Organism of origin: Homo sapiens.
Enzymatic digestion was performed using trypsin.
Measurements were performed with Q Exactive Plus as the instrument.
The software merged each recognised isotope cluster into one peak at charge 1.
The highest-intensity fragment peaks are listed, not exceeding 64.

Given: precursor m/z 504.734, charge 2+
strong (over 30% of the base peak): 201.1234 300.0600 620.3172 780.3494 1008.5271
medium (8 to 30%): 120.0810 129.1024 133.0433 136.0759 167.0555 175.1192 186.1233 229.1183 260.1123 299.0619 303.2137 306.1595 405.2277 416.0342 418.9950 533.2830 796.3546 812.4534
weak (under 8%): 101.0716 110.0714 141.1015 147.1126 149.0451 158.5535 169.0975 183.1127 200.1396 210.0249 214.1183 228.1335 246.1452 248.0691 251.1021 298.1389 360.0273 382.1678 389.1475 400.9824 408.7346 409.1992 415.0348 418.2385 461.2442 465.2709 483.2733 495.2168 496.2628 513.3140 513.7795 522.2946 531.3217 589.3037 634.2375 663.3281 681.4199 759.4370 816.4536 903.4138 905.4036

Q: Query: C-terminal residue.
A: That is arginine (R).

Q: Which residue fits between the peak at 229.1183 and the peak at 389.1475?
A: It works out to 160.0292, which fits cysteine (C) with carbamidomethylation (residue mass 160.0306).

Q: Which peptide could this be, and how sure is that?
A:
* DLC[Carbamidomethyl]SQVMR [0.99]

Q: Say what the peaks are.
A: 101.0716 Q immonium, 133.0433 C(cam) immonium, 175.1192 y1, 200.1396 int(QV-CO), 201.1234 a2, 228.1335 int(QV), 229.1183 b2, 248.0691 int(C[Carbamidomethyl]S), 306.1595 y2, 382.1678 y6-NH3²⁺, 389.1475 b3, 405.2277 y3, 533.2830 y4, 620.3172 y5, 780.3494 y6

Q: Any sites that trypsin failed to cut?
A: None.